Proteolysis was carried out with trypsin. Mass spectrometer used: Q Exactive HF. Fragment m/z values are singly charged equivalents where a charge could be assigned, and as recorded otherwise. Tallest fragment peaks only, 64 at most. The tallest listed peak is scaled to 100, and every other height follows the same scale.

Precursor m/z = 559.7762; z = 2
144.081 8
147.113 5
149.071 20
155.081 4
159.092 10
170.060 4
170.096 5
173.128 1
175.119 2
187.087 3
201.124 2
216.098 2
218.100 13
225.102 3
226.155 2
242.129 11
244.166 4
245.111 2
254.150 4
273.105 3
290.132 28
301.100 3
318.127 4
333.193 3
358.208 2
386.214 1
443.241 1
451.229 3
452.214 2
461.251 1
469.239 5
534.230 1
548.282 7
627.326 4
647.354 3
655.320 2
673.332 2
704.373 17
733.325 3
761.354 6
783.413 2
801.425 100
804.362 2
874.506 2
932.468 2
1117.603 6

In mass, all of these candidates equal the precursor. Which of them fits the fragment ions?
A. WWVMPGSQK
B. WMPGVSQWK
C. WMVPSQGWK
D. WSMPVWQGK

Option B, WMPGVSQWK. Matching b and y ions: 2 for A, 9 for B, 5 for C and 2 for D.

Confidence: very high, 99%
Matched peaks: y(1) at 147.113, y(2) at 333.193, y(3) at 461.251, y(4) at 548.282, y(5) at 647.354, y(6) at 704.373, y(7) at 801.425, y(8) at 932.468, b(2) at 318.127, y(3)-H2O at 443.241, y(7)-H2O at 783.413, a(2) at 290.132, internal PG at 155.081, internal SQ at 216.098, internal PGV at 254.150, internal PGVSQ at 469.239, internal PGVSQW at 655.320, immonium W at 159.092